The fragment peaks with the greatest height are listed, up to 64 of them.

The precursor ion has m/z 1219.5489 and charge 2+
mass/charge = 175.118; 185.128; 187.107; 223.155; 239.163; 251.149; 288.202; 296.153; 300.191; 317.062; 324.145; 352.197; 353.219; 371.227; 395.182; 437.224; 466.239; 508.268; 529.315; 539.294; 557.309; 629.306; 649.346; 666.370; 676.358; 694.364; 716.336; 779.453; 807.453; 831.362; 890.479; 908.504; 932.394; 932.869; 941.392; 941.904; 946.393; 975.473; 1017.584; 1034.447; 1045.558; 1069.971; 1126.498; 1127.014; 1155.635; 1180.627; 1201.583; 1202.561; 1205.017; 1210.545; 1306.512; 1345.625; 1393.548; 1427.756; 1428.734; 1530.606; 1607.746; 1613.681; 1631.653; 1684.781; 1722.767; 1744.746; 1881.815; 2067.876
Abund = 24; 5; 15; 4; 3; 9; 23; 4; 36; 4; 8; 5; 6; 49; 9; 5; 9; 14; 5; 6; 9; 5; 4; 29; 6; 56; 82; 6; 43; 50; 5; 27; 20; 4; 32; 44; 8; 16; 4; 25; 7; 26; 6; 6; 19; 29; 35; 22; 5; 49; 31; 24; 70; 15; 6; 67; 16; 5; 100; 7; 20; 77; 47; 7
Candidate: SVIAWHLTHSSSGEDDSYGYAR - secure, 99%
Precursor error: -4.2 ppm | Share of listed intensity explained: 80% | Cleavages seen: 15 of 21 | Source protein: Guanine nucleotide-binding protein subunit beta-like protein (PTTT1_LOCUS40887, A0A8J9XAI7) | Position in protein: 40-61 | Organism: Phaeodactylum tricornutum | Observed mass: 2437.083 Da | Stretches of unproven order: S1-V2, S11-E14, G19-A21
Peaks accounted for: [(175.118, "y1"), (185.128, "internal-IA"), (187.107, "b2"), (223.155, "internal-HL-CO"), (251.149, "internal-HL"), (296.153, "internal-WH-CO"), (300.191, "b3"), (324.145, "internal-WH"), (352.197, "internal-HLT"), (353.219, "b4-H2O"), (371.227, "b4"), (395.182, "internal-AWH"), (466.239, "y4"), (508.268, "internal-IAWH"), (529.315, "a5"), (539.294, "b5-H2O"), (557.309, "b5"), (629.306, "y5"), (666.370, "a6"), (676.358, "b6-H2O"), (694.364, "b6"), (716.336, "y6"), (779.453, "a7"), (807.453, "b7"), (831.362, "y7"), (890.479, "b8-H2O"), (908.504, "b8"), (932.394, "y17-H2O++"), (941.392, "y17++"), (946.393, "y8"), (1034.447, "y18++"), (1045.558, "b9"), (1069.971, "y19++"), (1126.498, "y20++"), (1210.545, "precursor-H2O++"), (1306.512, "y12"), (1393.548, "y13"), (1530.606, "y14"), (1607.746, "b15"), (1631.653, "y15"), (1722.767, "b16"), (1744.746, "y16"), (1881.815, "y17"), (2067.876, "y18")]

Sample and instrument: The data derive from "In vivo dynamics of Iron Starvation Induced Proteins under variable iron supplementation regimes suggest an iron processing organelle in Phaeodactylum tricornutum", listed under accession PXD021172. The sample under study is from Phaeodactylum tricornutum. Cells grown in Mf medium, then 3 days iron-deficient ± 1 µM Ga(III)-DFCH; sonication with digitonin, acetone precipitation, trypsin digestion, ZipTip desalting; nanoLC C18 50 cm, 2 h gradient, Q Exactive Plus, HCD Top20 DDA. The sample: material: cells. Proteins were cut into peptides with trypsin. MS used: Q Exactive Plus.